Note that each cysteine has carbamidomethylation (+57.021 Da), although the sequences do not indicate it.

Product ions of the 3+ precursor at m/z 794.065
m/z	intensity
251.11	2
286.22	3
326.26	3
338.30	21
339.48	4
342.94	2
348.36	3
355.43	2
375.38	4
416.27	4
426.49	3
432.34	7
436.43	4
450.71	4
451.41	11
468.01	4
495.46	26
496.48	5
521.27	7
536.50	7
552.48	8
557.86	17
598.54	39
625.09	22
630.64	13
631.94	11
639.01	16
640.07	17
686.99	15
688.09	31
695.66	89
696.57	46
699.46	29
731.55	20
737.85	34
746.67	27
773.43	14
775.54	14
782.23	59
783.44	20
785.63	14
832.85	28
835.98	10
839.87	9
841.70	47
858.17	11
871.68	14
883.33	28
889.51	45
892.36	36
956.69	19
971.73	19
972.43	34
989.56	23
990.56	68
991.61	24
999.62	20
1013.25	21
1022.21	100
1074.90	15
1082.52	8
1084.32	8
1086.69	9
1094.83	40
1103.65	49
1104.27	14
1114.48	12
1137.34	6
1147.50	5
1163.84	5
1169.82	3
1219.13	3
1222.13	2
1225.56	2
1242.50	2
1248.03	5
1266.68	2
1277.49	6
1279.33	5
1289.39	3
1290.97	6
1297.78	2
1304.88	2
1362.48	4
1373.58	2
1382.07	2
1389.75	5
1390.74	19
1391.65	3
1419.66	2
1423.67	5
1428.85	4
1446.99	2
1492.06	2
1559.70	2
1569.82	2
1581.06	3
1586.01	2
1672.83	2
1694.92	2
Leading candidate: TIENKQDAVDYLTW(kyn)TFLYR
Match confidence: 0.90
Modifications: oxidation to kynurenine on W14
Monoisotopic mass: 2379.1747 Da
Matched intensity: 53%
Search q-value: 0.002
Species: Homo sapiens
Precursor neutral mass: 2379.173 Da
Order not shown by the fragments: T1-A8, Y18-R19
Marked peaks: 326.26 = b3-H2O, 338.30 = y2, 450.71 = b8++, 451.41 = y3, 552.48 = y8++, 557.86 = b10++, 598.54 = y4, 625.09 = y9-H2O++, 630.64 = b11-H2O++, 686.99 = b12-H2O++, 695.66 = b12++, 699.46 = y5, 746.67 = b13++, 841.70 = b14++, 889.51 = y6, 892.36 = b15++, 956.69 = b16-H2O++, 990.56 = y7, 991.61 = y7 isotope, 999.62 = b9, 1013.25 = b17-H2O++, 1022.21 = b17++, 1094.83 = b18-H2O++, 1103.65 = y8, 1114.48 = b10, 1266.68 = y9, 1390.74 = b12, 1391.65 = b12 isotope

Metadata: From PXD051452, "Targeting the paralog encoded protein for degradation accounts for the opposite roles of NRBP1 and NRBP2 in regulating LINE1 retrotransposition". Source organism: Homo sapiens. The digesting enzyme was trypsin. Fragments were measured at unit resolution, so match them within 0.5 m/z.